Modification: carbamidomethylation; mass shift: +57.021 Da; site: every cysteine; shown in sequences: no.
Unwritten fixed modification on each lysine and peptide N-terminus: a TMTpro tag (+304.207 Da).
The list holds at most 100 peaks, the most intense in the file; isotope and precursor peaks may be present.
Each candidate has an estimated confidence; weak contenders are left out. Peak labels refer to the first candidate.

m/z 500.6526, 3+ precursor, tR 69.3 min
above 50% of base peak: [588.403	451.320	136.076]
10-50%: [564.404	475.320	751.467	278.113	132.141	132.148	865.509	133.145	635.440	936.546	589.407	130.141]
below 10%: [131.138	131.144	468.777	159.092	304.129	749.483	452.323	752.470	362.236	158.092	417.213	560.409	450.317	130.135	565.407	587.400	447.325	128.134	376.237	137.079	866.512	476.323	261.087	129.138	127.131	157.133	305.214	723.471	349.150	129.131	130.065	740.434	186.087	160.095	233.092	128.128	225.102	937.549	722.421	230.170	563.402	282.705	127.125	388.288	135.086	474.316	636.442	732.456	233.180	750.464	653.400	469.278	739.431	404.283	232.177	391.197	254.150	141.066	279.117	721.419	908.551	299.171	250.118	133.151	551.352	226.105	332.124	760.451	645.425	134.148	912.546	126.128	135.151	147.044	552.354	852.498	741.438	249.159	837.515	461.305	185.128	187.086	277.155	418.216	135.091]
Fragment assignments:
126.128: reporter ion
127.125: reporter ion
127.131: reporter ion
128.128: reporter ion
128.134: reporter ion
129.131: reporter ion
129.138: reporter ion
130.135: reporter ion
130.141: reporter ion
131.138: reporter ion
131.144: reporter ion
132.141: reporter ion
132.148: reporter ion
133.145: reporter ion
133.151: reporter ion
134.148: reporter ion
135.151: reporter ion
136.076: immonium Y
137.079: immonium Y iso1
157.133: int AL-CO
158.092: int NA-CO
185.128: int AL
186.087: int NA
249.159: int IY-CO
250.118: int YN-CO
277.155: int IY
278.113: int YN
279.117: int YN iso1
282.705: y2²⁺
299.171: int NAL
305.214: intact tag
349.150: int YNA
362.236: b1
391.197: int IYN
447.325: a2
451.320: y1
452.323: y1 iso1
475.320: b2
476.323: b2 iso1
560.409: a3
564.404: y2
565.407: y2 iso1
588.403: b3
589.407: b3 iso1
635.440: y3
636.442: y3 iso1
723.471: a4
732.456: y4-NH3
749.483: y4
751.467: b4
752.470: b4 iso1
837.515: a5
865.509: b5
866.512: b5 iso1
908.551: a6
912.546: y5
936.546: b6
937.549: b6 iso1
ID: GLIYNALK (99%)
Modified residues: only the fixed ones
Elemental formula: C58[13C]14H120N12[15N]4O17
Mass error: -0.6 ppm
Intensity explained: 88%
Bond coverage: 7 of 7
Precursor neutral mass: 1498.936 Da
Peptide ends: one end was not made by the enzyme
Residues whose order the peaks leave open: none

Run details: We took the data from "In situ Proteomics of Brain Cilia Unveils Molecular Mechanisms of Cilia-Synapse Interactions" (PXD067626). Sampled organism(s): Mus musculus. Protease for the digest: trypsin. MS2 fragmentation method: HCD.